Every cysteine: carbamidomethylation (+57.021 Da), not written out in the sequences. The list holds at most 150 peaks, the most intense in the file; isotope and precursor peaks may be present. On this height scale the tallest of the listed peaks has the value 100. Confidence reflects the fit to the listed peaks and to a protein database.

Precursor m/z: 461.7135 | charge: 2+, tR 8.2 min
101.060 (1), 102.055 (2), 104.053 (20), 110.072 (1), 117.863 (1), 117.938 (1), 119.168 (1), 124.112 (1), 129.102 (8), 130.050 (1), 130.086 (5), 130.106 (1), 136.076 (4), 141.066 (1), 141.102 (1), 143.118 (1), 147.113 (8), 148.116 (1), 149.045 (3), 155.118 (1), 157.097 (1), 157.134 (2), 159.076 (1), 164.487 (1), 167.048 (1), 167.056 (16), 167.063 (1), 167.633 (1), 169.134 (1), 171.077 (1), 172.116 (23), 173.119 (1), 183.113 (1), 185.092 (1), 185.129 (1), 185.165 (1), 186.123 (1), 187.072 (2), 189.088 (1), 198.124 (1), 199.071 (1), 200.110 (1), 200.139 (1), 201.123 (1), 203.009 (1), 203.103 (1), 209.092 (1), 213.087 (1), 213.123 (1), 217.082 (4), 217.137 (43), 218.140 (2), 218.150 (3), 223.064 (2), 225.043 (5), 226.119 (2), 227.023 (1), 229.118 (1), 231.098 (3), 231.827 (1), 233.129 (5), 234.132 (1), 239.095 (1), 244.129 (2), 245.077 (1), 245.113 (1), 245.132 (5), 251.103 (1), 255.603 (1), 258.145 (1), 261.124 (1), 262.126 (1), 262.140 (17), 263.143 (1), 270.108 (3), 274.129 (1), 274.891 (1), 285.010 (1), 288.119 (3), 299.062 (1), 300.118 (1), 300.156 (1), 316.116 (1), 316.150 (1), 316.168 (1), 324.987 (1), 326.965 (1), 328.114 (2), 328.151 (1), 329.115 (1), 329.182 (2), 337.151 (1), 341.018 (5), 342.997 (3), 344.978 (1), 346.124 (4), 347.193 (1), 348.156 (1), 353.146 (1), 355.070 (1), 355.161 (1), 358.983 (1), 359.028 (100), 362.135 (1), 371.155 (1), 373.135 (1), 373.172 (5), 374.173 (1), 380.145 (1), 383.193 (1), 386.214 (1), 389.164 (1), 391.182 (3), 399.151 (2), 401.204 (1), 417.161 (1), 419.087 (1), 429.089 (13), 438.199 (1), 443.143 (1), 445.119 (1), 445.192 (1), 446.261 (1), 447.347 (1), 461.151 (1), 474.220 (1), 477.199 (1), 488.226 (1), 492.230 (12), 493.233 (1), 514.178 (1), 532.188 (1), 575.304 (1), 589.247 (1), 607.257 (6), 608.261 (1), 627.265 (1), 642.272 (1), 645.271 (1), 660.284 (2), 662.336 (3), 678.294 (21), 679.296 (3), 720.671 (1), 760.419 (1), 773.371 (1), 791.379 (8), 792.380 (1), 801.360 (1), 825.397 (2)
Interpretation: MLADTEDK
P(correct): 99%
Runners-up: none
Modified residues: none; Elemental formula: C37H63N9O16S; Theoretical neutral mass: 921.4113 Da; Matched intensity: 44%; Source protein: CAP-Gly domain-containing linker protein 1 (Clip1, Q922J3); Protein positions: 1003-1010; Precursor neutral mass: 921.412 Da
Marked peaks: {"102.055": "imm. E", "104.053": "imm. M", "129.102": "y1-H2O", "130.086": "y1-NH3", "130.106": "y1-H2O+i", "147.113": "y1", "148.116": "y1+i", "217.137": "a2", "218.140": "a2+i", "244.129": "y2-H2O", "245.113": "y2-NH3", "245.132": "b2", "262.140": "y2", "263.143": "y2+i", "270.108": "ADT-H2O internal", "288.119": "ADT internal", "300.156": "LAD internal", "316.168": "b3", "328.114": "DTE-H2O internal", "329.115": "DTE-H2O internal+i", "346.124": "DTE internal", "373.172": "y3-H2O", "374.173": "y3-H2O+i", "391.182": "y3", "401.204": "LADT internal", "417.161": "ADTE internal", "461.151": "DTED internal", "474.220": "y4-H2O", "492.230": "y4", "493.233": "y4+i", "589.247": "y5-H2O", "607.257": "y5", "608.261": "y5+i", "660.284": "y6-H2O", "678.294": "y6", "679.296": "y6+i", "773.371": "y7-H2O", "791.379": "y7", "792.380": "y7+i"}
Probably mixed in: PYSEVEAK, 2+, precursor 461.73. Ions: y2 218.150, b2 261.124, y3 347.193, b3 348.156, y4 446.261, b4 477.199, y5 575.304, y6 662.336, y7 825.397

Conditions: Material from Mus musculus was analysed. Sample details: fraction: SAX fraction pH 3. Proteins were proteolysed with trypsin. Fragmentation = HCD.